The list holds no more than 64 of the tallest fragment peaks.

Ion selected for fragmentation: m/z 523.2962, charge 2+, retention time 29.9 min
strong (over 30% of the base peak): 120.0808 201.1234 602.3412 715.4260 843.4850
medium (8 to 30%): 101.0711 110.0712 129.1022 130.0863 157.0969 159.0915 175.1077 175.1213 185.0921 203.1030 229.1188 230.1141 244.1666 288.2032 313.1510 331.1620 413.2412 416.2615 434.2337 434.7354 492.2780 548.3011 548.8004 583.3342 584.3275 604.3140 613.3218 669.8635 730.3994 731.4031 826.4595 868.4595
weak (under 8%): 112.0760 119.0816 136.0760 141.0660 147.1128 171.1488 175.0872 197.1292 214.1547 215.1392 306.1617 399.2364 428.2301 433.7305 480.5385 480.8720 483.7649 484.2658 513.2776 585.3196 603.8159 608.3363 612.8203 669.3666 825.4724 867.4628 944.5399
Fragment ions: 101.0711 (immonium Q), 159.0915 (immonium W), 175.1077 (a2), 175.1213 (y1), 185.0921 (b2-H2O), 203.1030 (b2), 230.1141 (int. TQ), 288.2032 (y2), 313.1510 (b3-H2O), 331.1620 (b3), 399.2364 (y3-NH3), 416.2615 (y3), 428.2301 (int. QLW), 584.3275 (y4-H2O), 585.3196 (y4-NH3), 602.3412 (y4), 715.4260 (y5), 826.4595 (y6-NH3), 843.4850 (y6), 944.5399 (y7)
Proposed peptide: TTQLWQIR
Estimated probability: 0.99
Modifications: none
Formula: C47H76N14O13
Theoretical neutral mass: 1044.5716 Da
Precursor mass error: +5.9 ppm
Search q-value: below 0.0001
From protein: Phenylacetic acid degradation-related protein (Celly_2684, F0RAD8)
Position in protein: 111-118
Species: Cellulophaga lytica
Neutral mass: 1044.578 Da
Order not shown by the fragments: none

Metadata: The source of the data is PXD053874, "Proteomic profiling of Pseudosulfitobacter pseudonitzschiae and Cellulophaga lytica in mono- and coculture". Species in the dataset: Cellulophaga lytica and Pseudosulfitobacter pseudonitzschiae. Sample details: material: cells from agar colonies; medium: RMAR agar (1.2% agar). The digest was prepared with trypsin. Fragment spectra were generated by HCD and measured on Orbitrap Exploris 480.